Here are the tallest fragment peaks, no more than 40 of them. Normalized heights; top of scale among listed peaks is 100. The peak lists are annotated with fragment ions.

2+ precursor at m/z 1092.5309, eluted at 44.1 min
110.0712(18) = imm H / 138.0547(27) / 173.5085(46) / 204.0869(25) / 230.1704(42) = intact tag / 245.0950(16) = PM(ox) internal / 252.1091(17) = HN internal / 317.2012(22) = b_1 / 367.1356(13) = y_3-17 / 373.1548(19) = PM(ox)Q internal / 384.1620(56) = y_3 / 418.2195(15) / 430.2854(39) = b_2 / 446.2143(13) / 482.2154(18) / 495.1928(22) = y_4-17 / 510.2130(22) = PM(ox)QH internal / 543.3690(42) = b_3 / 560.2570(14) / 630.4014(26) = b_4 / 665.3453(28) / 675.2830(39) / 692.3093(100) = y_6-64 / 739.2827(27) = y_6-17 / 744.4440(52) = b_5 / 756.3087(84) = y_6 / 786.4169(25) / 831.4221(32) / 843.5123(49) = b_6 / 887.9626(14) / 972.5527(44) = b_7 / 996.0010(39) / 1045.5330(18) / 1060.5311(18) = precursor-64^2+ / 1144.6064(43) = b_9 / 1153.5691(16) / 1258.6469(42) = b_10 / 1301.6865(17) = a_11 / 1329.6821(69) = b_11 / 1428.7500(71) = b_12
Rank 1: (tmt)-SLLSNVEGDNAVPM(ox)QHNN
Estimated probability: 0.60
Lower-ranked matches: (tmt)-SLLSNVEGDNAVP(ox)MQHNN (0.35)
Source protein: Carbonic anhydrase 1 (CA1, P00915) | Position in protein: 229-246

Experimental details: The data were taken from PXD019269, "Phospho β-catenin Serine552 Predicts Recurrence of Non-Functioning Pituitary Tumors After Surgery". Sample organism: Homo sapiens. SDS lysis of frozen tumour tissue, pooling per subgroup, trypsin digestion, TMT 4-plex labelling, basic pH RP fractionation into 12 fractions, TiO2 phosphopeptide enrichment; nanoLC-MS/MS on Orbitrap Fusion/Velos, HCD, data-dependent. Sample conditions: material: pituitary tumour tissue; clinical group: non-functioning pituitary tumour; extract: TiO2 phosphopeptide enrichment; tmt channels: non-invasive/non-recurrent (126), invasive (127, 129), recurrent (130); fraction: bRPLC fraction 7. Peptides were produced with trypsin as the protease. MS2 fragmentation method: HCD.